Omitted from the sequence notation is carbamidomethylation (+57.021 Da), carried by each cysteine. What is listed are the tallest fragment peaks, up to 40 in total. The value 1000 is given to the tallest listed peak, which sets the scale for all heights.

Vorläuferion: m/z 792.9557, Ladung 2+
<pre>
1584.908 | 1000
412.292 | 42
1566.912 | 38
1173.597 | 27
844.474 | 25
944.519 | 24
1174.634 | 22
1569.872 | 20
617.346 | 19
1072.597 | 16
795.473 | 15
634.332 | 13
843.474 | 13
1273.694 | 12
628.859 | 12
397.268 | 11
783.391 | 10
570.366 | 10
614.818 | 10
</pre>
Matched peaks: 843.47 (y9) | 944.52 (y10) | 412.29 (b4) | 570.37 (b6) | 1584.91 (prec)
Candidate: KALVTGATGGLGEAIAR - 90%
Chemical formula: C68H121N21O22
Calculated mass: 1583.8995 Da
Error: -1.7 ppm
Share of listed intensity explained: 81%
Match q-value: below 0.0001
Neutral mass: 1583.897 Da
Order taken from the database: K1-V4, T5-G6, G9-R17

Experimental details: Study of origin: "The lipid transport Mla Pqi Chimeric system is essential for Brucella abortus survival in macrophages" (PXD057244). The sample comes from Brucella abortus. Experimental condition: material: cell lysate; extract: Strep-tag affinity pull-down of MpcA (MagStrep XT beads). The protease here was trypsin. Instrument | timsTOF Pro.